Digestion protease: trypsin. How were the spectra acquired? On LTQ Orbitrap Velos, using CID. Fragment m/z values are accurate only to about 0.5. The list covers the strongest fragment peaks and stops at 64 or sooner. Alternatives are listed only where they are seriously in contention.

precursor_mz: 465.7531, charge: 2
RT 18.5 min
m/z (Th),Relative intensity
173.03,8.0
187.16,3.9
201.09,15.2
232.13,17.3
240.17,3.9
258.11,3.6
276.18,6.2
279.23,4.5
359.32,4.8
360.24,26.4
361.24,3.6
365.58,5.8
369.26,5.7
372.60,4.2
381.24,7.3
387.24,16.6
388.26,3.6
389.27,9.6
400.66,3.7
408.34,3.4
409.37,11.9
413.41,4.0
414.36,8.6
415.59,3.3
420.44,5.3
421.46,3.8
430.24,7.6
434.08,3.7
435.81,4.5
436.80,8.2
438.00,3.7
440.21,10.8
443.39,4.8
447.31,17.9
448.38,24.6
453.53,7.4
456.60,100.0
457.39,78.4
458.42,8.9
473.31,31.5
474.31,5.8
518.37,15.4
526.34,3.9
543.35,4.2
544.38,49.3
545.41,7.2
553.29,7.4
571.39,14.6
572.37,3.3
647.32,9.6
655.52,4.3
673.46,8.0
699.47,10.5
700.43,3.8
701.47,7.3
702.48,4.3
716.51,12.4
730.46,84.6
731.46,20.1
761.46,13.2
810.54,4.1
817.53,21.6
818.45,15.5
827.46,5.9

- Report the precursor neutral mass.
  The calculation (m/z − 1.00728) × 2 returns 929.492 Da.

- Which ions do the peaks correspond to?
  * 232.13 = y2+ +GR
* 360.24 = y3+ +Q
* 473.31 = y4+ +L
* 544.38 = y5+ +A
* 673.46 = y6+ +E
* 730.46 = y7+ +G
* 817.53 = y8+ +S
* 409.37 = y8++
* 201.09 = b2+ +LS
* 258.11 = b3+ +G
* 387.24 = b4+ +E
* 571.39 = b6+ +AL
* 699.47 = b7+ +Q
* 526.34 = y5-H2O+
* 240.17 = b3-H2O+
* 369.26 = b4-H2O+
* 440.21 = b5-H2O+
* 553.29 = b6-H2O+
* 430.24 = a5+
* 543.35 = a6+
* 456.60 = p-H2O++
* 361.24 = y3+ 13C
* 388.26 = b4+ 13C
* 474.31 = y4+ 13C
* 545.41 = y5+ 13C
* 572.37 = b6+ 13C
* 700.43 = b7+ 13C
* 731.46 = y7+ 13C

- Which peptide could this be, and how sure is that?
  LSGEALQGR
Assignment confidence: secure
Other candidates: n/a